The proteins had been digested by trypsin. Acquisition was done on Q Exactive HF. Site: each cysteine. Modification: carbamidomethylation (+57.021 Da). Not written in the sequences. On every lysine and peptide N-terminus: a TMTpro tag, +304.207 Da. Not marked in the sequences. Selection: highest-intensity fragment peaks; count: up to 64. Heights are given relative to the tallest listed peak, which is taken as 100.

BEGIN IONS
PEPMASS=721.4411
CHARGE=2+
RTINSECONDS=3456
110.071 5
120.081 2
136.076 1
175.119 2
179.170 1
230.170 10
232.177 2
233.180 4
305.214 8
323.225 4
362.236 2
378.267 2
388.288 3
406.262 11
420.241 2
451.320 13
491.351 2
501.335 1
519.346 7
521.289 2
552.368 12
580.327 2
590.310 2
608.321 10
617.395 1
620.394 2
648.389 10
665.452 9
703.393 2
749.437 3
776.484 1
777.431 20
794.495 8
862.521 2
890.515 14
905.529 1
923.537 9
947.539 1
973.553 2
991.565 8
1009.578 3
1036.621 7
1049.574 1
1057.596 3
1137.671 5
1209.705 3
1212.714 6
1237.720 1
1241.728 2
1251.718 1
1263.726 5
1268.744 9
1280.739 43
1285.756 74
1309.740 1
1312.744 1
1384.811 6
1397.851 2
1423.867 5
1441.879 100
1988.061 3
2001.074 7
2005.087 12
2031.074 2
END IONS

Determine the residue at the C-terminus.
Lysine, written K.

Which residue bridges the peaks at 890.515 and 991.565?
The gap equals 101.050 and corresponds to threonine (T), which has a residue mass of 101.048.

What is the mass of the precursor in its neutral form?
The calculation (m/z − 1.00728) × 2 returns 1440.868 Da.

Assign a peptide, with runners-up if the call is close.
TIEELTK
Certainty: secure

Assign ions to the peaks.
305.214 = cleaved tag, 378.267 = a(1), 406.262 = b(1), 451.320 = y(1), 491.351 = a(2), 501.335 = b(2)-H2O, 519.346 = b(2), 552.368 = y(2), 620.394 = a(3), 648.389 = b(3), 665.452 = y(3), 749.437 = a(4), 776.484 = y(4)-H2O, 777.431 = b(4), 794.495 = y(4), 862.521 = a(5), 890.515 = b(5), 905.529 = y(5)-H2O, 923.537 = y(5), 973.553 = b(6)-H2O, 991.565 = b(6), 1036.621 = y(6), 1441.879 = precursor

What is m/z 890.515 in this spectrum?
The peak at m/z 890.515 is b(5): the first 5 residues (TIEEL), charge 1+.